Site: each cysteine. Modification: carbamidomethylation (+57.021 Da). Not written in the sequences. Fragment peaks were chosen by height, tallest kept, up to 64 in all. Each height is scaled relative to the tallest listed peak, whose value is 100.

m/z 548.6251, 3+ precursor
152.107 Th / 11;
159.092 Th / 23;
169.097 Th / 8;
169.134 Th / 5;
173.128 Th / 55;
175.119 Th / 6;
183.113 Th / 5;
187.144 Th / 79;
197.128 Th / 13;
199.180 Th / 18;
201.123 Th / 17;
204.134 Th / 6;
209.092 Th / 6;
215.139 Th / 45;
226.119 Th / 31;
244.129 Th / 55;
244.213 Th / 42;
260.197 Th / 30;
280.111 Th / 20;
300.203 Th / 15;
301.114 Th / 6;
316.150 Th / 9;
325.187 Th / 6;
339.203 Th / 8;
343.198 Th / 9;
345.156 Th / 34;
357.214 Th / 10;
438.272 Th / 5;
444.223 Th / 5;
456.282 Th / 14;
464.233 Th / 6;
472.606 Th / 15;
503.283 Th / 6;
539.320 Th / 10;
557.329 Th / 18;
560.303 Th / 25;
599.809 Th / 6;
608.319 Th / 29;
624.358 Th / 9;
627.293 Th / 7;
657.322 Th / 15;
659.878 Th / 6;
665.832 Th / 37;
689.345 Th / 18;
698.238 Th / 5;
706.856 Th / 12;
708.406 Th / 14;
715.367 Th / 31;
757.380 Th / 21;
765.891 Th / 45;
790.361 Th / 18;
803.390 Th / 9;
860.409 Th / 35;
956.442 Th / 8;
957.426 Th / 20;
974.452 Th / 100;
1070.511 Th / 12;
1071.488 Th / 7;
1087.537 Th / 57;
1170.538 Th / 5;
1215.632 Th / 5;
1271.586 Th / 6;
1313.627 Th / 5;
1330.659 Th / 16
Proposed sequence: ITVDKINGNEGNELK 0.99
Elemental formula: C69H118N20O26 | Monoisotopic mass: 1642.8526 Da | Error: +0.5 ppm | Share of listed intensity explained: 72% | Cleavages seen: 12 of 14 | Precursor neutral mass: 1642.853 Da
Assignments:
152.107 Th / 11 "?";
159.092 Th / 23 "?";
169.097 Th / 8 "?";
169.134 Th / 5 "?";
173.128 Th / 55 "int(TV-CO)";
175.119 Th / 6 "?";
183.113 Th / 5 "int(TV-H2O)";
187.144 Th / 79 "a2";
197.128 Th / 13 "b2-H2O";
199.180 Th / 18 "?";
201.123 Th / 17 "int(TV)";
204.134 Th / 6 "?";
209.092 Th / 6 "?";
215.139 Th / 45 "b2";
226.119 Th / 31 "?";
244.129 Th / 55 "int(DK)";
244.213 Th / 42 "?";
260.197 Th / 30 "y2";
280.111 Th / 20 "?";
300.203 Th / 15 "?";
301.114 Th / 6 "int(GNE)";
316.150 Th / 9 "int(TVD)";
325.187 Th / 6 "?";
339.203 Th / 8 "?";
343.198 Th / 9 "int(VDK)";
345.156 Th / 34 "?";
357.214 Th / 10 "int(DKI)";
438.272 Th / 5 "?";
444.223 Th / 5 "y12 3+";
456.282 Th / 14 "int(VDKI)";
464.233 Th / 6 "?";
472.606 Th / 15 "?";
503.283 Th / 6 "y4";
539.320 Th / 10 "b5-H2O";
557.329 Th / 18 "b5";
560.303 Th / 25 "y5";
599.809 Th / 6 "y11-NH3 2+";
608.319 Th / 29 "y11 2+";
624.358 Th / 9 "?";
627.293 Th / 7 "?";
657.322 Th / 15 "y12-NH3 2+";
659.878 Th / 6 "?";
665.832 Th / 37 "y12 2+";
689.345 Th / 18 "y6";
698.238 Th / 5 "?";
706.856 Th / 12 "y13-NH3 2+";
708.406 Th / 14 "?";
715.367 Th / 31 "y13 2+";
757.380 Th / 21 "y14-NH3 2+";
765.891 Th / 45 "y14 2+";
790.361 Th / 18 "?";
803.390 Th / 9 "y7";
860.409 Th / 35 "y8";
956.442 Th / 8 "y9-H2O";
957.426 Th / 20 "y9-NH3";
974.452 Th / 100 "y9";
1070.511 Th / 12 "y10-NH3";
1071.488 Th / 7 "?";
1087.537 Th / 57 "y10";
1170.538 Th / 5 "?";
1215.632 Th / 5 "y11";
1271.586 Th / 6 "?";
1313.627 Th / 5 "y12-NH3";
1330.659 Th / 16 "y12"

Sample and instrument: The biological material was derived from Entamoeba histolytica HM-1:IMSS. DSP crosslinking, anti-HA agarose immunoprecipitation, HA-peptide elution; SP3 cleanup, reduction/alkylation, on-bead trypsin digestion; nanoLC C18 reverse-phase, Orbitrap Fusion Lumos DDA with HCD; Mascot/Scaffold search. Digestion protease: trypsin. Source instrument: Orbitrap Fusion Lumos.